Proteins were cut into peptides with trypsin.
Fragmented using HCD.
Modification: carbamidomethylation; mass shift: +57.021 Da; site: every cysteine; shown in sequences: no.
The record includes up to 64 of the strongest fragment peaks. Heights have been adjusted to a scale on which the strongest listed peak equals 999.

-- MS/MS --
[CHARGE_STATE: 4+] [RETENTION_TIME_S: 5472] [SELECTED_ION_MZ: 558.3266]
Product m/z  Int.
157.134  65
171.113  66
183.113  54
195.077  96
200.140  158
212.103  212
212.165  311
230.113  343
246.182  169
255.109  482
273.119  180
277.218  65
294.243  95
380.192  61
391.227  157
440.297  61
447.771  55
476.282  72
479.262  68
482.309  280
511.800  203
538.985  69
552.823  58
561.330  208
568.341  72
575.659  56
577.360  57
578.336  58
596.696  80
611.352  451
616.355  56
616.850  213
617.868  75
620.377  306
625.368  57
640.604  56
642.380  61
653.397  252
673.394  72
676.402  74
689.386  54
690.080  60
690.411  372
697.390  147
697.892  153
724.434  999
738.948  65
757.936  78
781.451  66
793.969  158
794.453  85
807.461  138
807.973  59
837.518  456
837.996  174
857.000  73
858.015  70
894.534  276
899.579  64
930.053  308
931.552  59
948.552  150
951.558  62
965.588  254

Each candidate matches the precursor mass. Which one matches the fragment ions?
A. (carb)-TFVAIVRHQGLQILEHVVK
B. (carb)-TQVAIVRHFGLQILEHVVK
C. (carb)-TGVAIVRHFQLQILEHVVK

B

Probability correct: 0.99
Explained peaks:
  171.113 internal VA
  246.182 y2
  255.109 b2-18
  273.119 b2
  380.192 internal LEH
  440.297 internal AIVR
  479.262 internal LEHV
  482.309 y4
  568.341 y10^2+
  596.696 y15^3+
  611.352 y5
  620.377 y16^3+
  653.397 y17^3+
  697.390 b12^2+
  697.892 b12^2+ M+1
  724.434 y6
  794.453 b7-17
  837.518 y7
  837.996 y14^2+
  894.534 y15^2+
  930.053 y16^2+
  948.552 b8
  965.588 y8